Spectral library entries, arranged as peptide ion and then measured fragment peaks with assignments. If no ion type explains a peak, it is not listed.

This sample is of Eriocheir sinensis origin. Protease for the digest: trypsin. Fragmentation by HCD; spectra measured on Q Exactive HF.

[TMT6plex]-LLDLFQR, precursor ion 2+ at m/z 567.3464
[101.071, 15%] = imm(Q),[112.087, 4%] = imm(R-NH3),[120.081, 64%] = imm(F),[158.092, 6%] = y1-NH3,[175.119, 68%] = y1,[230.170, 53%] = cleaved tag,[276.134, 5%] = internal FQ,[286.151, 23%] = y2-NH3,
[303.176, 4%] = y2,[315.259, 14%] = a1,[343.254, 31%] = b1,[450.243, 5%] = y3,[456.339, 7%] = b2,[563.329, 91%] = y4,[571.365, 100%] = b3,[678.360, 4%] = y5,
[684.449, 51%] = b4,[791.439, 18%] = y6,[831.516, 31%] = b5
ID confidence: near certain, 99%

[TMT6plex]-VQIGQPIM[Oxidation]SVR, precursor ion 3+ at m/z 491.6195
[101.071, 20%] = imm(Q),[158.092, 3%] = y1-NH3,[175.119, 12%] = y1,[183.149, 21%] = internal PI-CO,[186.087, 10%] = internal GQ,[211.144, 6%] = internal PI,[230.170, 17%] = cleaved tag,[274.187, 2%] = y2,
[301.243, 7%] = a1,[327.700, 6%] = y6-CH4SO^2,[329.238, 24%] = b1,[359.699, 17%] = y6^2,[361.218, 7%] = y3,[414.723, 2%] = y7-H2O^2,[427.228, 4%] = internal QIGQ,[429.302, 6%] = a2,
[444.256, 23%] = y4-CH4SO,[457.297, 100%] = b2,[508.254, 17%] = y4,[542.385, 10%] = a3,[553.354, 2%] = b3-NH3,[557.340, 10%] = y5-CH4SO,[570.381, 26%] = b3,[621.338, 9%] = y5,
[627.402, 34%] = b4,[654.392, 62%] = y6-CH4SO,[718.391, 33%] = y6,[727.465, 6%] = a5,[755.460, 16%] = b5,[782.448, 3%] = y7-CH4SO,[839.471, 2%] = y8-CH4SO,[886.443, 3%] = y8-NH3
ID confidence: near certain, 99%

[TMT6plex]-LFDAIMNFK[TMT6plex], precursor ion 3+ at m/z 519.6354
[104.053, 55%] = imm(M),[120.081, 19%] = imm(F),[230.170, 27%] = cleaved tag,[246.091, 8%] = internal MN,[262.175, 1%] = y2^2,[315.258, 4%] = a1,[343.254, 10%] = b1,[376.275, 58%] = y1,
[490.321, 6%] = b2,[523.344, 39%] = y2,[605.349, 94%] = b3,[620.360, 22%] = y3-NH3,[637.386, 45%] = y3,[676.386, 100%] = b4,[751.400, 13%] = y4-NH3,[761.474, 10%] = a5,
[768.426, 17%] = y4,[789.470, 38%] = b5,[920.506, 4%] = b6,[1034.550, 1%] = b7
ID confidence: near certain, 99%